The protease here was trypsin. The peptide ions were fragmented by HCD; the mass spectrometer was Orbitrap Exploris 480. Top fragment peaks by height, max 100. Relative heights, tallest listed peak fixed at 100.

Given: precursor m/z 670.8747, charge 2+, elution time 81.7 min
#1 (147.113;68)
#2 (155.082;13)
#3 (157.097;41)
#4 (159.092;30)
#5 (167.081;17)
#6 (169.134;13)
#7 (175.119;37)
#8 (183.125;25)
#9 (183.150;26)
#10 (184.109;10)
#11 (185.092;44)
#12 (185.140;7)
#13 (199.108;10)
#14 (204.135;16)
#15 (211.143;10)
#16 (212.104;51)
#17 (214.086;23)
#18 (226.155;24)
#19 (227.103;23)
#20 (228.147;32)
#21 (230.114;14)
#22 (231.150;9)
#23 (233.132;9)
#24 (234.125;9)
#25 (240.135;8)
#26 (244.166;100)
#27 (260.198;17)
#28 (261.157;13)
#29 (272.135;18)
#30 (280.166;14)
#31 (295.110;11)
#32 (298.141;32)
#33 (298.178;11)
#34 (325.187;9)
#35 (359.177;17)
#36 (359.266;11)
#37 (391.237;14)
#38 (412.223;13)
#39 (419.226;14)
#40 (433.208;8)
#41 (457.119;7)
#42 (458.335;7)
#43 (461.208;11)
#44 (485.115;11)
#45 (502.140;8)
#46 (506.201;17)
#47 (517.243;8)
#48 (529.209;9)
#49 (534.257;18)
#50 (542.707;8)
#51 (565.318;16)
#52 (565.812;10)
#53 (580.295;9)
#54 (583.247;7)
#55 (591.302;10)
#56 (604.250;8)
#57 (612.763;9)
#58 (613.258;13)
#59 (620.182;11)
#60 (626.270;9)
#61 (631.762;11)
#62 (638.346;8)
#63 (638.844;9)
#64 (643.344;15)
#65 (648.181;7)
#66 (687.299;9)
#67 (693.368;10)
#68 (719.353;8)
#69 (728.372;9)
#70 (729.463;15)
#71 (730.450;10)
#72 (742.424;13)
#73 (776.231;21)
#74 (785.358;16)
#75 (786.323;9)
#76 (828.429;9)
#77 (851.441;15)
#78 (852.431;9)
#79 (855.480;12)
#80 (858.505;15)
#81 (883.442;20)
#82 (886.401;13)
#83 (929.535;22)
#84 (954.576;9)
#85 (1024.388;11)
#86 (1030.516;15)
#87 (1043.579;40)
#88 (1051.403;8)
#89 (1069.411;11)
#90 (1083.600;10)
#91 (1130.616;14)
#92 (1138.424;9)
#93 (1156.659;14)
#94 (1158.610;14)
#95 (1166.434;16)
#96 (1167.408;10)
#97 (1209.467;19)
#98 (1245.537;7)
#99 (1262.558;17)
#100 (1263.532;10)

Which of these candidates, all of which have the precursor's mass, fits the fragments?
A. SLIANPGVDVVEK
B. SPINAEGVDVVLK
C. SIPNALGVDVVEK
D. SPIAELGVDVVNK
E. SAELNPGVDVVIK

Choice B (SPINAEGVDVVLK).

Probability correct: 0.99
Assignments:
147.113	y1
157.097	a2
167.081	b2-H2O
185.092	b2
260.198	y2
280.166	b3-H2O
298.178	b3
325.187	int. PIN
359.266	y3
412.223	b4
458.335	y4
729.463	y7
858.505	y8
929.535	y9
1043.579	y10
1156.659	y11